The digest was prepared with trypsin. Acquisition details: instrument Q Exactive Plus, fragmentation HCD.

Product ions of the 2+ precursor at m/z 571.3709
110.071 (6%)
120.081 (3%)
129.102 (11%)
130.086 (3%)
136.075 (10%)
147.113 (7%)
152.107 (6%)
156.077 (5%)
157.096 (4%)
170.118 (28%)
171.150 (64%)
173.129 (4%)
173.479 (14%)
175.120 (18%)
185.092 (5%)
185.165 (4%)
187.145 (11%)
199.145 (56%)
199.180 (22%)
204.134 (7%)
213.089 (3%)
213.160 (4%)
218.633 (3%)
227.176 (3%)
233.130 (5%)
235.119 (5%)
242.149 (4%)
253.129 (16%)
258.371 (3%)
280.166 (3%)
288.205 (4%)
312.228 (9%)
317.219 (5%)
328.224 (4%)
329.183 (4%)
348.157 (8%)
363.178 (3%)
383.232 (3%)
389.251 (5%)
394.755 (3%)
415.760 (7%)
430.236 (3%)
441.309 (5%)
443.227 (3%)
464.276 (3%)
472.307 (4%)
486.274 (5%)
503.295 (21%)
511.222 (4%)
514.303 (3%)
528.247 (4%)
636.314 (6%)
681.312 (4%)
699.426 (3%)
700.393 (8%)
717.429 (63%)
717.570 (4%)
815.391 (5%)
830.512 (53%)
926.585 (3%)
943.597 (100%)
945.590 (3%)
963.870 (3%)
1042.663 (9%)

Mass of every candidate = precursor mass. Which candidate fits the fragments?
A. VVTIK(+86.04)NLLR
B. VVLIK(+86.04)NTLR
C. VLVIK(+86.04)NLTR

The peptide is VVLIK(+86.04)NTLR (B). Matched b and y ions: 6 for A, 12 for B and 9 for C.

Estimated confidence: strong, 90%
Fragment annotation: y1 +R 175.120, y2 +L 288.205, y3 +T 389.251, y4 +N 503.295, y5 +K(+86.04) 717.429, y6 +I 830.512, y6(2+) 415.760, y7 +L 943.597, y7(2+) 472.307, y8 +V 1042.663, b2 +VV 199.145, b3 +L 312.228, y4-NH3 486.274, a2 171.150, int VL-CO 185.165, int LI-CO 199.180, int VL 213.160, int LI 227.176, int IK(+86.04) 328.224, int K(+86.04)N 329.183, int LIK(+86.04) 441.309